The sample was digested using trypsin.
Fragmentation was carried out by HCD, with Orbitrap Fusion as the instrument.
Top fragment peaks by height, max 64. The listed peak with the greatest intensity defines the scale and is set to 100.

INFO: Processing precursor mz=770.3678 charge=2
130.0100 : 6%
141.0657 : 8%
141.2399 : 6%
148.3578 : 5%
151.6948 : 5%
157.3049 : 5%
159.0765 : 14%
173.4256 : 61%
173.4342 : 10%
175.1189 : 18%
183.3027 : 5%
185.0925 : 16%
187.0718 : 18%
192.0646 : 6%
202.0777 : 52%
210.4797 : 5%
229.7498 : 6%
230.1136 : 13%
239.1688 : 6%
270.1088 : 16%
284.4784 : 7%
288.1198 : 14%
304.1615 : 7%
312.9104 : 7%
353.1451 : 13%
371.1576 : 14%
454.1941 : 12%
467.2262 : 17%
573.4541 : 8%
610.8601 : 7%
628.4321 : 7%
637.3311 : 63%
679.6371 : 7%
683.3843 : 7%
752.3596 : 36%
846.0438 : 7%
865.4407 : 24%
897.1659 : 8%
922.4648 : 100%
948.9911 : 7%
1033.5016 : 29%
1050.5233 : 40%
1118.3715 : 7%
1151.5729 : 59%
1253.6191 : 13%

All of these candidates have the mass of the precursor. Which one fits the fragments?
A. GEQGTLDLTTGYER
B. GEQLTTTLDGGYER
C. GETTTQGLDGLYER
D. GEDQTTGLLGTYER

C.

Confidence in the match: 0.99
Annotated peaks: a2 = 159.0765, y1 = 175.1189, b2 = 187.0718, int TQ = 230.1136, b3-H2O = 270.1088, b3 = 288.1198, y2 = 304.1615, b4-H2O = 371.1576, y3 = 467.2262, y5 = 637.3311, y6 = 752.3596, y7 = 865.4407, y8 = 922.4648, y9-NH3 = 1033.5016, y9 = 1050.5233, y10 = 1151.5729